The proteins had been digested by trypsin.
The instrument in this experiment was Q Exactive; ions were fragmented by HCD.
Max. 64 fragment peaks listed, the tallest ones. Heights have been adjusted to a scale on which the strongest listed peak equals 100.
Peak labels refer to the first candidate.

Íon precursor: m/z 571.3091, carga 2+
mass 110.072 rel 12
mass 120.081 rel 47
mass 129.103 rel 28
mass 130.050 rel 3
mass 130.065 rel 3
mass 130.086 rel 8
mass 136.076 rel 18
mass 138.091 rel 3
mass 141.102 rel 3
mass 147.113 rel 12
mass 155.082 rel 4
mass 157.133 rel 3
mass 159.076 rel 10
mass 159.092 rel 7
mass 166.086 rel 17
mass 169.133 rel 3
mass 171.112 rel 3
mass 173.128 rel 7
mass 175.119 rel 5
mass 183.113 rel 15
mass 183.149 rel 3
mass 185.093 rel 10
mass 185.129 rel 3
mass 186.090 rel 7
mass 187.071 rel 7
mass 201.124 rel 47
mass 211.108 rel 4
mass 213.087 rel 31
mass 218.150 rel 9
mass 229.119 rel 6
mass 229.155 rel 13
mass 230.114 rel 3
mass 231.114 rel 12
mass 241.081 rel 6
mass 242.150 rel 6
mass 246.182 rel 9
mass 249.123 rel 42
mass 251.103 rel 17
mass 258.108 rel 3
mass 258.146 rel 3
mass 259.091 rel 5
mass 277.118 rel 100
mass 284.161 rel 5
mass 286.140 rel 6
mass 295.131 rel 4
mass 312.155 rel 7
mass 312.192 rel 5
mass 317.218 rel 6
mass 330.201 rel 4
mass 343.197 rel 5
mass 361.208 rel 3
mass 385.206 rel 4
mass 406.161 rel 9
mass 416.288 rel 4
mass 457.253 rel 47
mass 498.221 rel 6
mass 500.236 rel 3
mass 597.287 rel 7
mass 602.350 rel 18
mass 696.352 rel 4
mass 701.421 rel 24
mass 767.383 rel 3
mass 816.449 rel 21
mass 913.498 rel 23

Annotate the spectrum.
y(1) +K 147.113, y(2) +A 218.150, y(3) +V 317.218, y(4) +V 416.288, y(6) +GE 602.350, y(7) +V 701.421, y(8) +D 816.449, y(9) +P 913.498, y(9)(2+) 457.253, b(2) +EV 229.119, b(6) 597.287, y(1)-H2O 129.103, y(1)-NH3 130.086, b(2)-H2O 211.108, a(2) 201.124, int VGE 286.140, int VPD 312.155, int VGEV 385.206, int PDVGE 498.221

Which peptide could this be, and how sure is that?
EVPDVGEVVAK 99%